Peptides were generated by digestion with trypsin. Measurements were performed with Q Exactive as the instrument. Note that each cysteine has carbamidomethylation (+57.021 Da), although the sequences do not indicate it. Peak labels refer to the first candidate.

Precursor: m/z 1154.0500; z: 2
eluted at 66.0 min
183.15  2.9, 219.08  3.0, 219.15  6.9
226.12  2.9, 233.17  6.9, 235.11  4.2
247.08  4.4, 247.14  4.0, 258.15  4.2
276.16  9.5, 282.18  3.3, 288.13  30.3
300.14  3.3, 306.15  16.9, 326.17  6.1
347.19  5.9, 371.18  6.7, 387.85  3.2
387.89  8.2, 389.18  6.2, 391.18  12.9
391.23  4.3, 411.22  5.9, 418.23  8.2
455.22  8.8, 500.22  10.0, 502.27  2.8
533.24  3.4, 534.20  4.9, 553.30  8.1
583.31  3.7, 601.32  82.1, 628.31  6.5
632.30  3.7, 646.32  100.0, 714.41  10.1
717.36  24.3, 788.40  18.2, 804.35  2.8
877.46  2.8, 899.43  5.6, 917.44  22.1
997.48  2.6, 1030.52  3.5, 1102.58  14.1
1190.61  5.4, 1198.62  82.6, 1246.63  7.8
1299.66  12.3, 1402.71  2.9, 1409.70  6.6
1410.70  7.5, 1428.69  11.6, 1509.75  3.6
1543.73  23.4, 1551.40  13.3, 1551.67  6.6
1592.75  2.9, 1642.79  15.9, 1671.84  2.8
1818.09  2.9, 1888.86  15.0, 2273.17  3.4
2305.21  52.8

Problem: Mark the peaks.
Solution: 276.16 y2+ +EK, 347.19 y3+ +A, 418.23 y4+ +A, 646.32 y6+ +PM, 717.36 y7+ +A, 788.40 y8+ +A, 917.44 y9+ +E, 1030.52 y10+ +I, 1198.62 y12+ +PA, 1299.66 y13+ +T, 1428.69 y14+ +E, 1543.73 y15+ +D, 1642.79 y16+ +V, 1888.86 y18+ +DM, 306.15 b3+ +ASF, 258.15 y2-H2O+, 628.31 y6-H2O+, 899.43 y9-H2O+, 1410.70 y14-H2O+, 288.13 b3-H2O+, 219.08 internal DM-CO, 235.11 internal SF, 247.08 internal DM, 282.18 internal PAI, 300.14 internal APM, 371.18 internal AAPM, 411.22 internal PAIE, 500.22 internal PMAAE, 553.30 internal PAIEAA

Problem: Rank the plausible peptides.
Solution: ASFIDMVDETPAIEAAPMAAEK
Confidence in the match: 0.99
Probably mixed in: FVFSSSAAVYGSPQYLPIDEK, charge 2, m/z 1153.07; its peaks: 247.14 b2+, 391.18 y3+, 601.32 y5+, 714.41 y6+, 877.46 y7+, 1102.58 y9+, 1246.63 y11+, 1409.70 y12+